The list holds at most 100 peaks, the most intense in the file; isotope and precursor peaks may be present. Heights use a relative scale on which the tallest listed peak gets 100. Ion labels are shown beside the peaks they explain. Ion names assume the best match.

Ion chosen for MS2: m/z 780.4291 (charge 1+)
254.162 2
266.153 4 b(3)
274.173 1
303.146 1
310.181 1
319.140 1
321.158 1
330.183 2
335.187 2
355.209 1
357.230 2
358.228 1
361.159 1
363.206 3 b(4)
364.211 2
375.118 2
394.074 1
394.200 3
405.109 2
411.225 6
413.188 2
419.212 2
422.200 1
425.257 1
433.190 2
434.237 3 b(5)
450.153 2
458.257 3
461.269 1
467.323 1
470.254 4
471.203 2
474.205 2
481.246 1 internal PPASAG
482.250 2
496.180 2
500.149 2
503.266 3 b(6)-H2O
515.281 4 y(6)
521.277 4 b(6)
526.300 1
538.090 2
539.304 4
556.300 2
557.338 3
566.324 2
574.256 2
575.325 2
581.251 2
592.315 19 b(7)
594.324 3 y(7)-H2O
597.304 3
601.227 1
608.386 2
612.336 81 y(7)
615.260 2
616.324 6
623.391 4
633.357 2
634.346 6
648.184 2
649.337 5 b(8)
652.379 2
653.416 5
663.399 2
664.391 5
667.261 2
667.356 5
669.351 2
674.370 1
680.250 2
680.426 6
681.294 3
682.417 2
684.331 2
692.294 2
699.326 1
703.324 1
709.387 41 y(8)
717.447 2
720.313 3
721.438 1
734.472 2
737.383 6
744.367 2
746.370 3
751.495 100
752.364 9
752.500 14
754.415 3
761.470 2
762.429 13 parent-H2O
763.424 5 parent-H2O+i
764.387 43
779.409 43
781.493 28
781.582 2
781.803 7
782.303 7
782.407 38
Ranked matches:
1. APPPASAGL (prob. 0.98)
Modifications: none
Elemental formula: C35H57N9O11
Theoretical neutral mass: 779.4178 Da
Precursor mass error: +5.2 ppm
Bond coverage: 8 of 8
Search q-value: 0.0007
Taxon: Homo sapiens
Neutral mass: 779.422 Da
Residues the ladder does not order: none

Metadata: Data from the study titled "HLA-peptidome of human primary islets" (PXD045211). The specimen is from Homo sapiens. Islets lysed by bead beating in IGEPAL buffer; HLA-I complexes immunoprecipitated with W6/32 beads, peptides acid-eluted, 5 kDa filtered, C18 cleaned; nanoElute Aurora C18 60 min gradient on timsTOF SCP, DDA-PASEF. Measurement was carried out with no protease digestion. Spectra from timsTOF SCP.